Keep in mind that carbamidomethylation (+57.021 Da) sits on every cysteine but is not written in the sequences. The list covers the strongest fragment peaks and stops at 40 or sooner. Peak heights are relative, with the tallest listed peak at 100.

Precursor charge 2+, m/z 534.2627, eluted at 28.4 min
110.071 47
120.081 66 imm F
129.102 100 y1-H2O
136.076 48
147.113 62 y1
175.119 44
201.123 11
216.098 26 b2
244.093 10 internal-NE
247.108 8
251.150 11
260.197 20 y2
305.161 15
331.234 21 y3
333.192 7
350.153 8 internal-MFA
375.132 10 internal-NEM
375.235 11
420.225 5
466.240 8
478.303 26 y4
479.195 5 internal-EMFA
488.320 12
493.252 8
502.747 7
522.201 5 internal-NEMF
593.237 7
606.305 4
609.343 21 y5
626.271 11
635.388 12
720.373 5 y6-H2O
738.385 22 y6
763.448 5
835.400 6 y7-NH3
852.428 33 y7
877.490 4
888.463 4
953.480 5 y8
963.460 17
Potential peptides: {"NTNEMFAIK": "99%"}
Formula: C46H74N12O15S | Calculated monoisotopic mass: 1066.5117 Da | Precursor error: -0.8 ppm | Protein: Serine/threonine-protein kinase N2 (PKN2, Q16513) | Residues: 678-686 | Residues whose order the peaks leave open: none

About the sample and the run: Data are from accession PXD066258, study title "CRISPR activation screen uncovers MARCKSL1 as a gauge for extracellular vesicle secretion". Species: Homo sapiens. Cleavage enzyme: trypsin. Fragmented using HCD.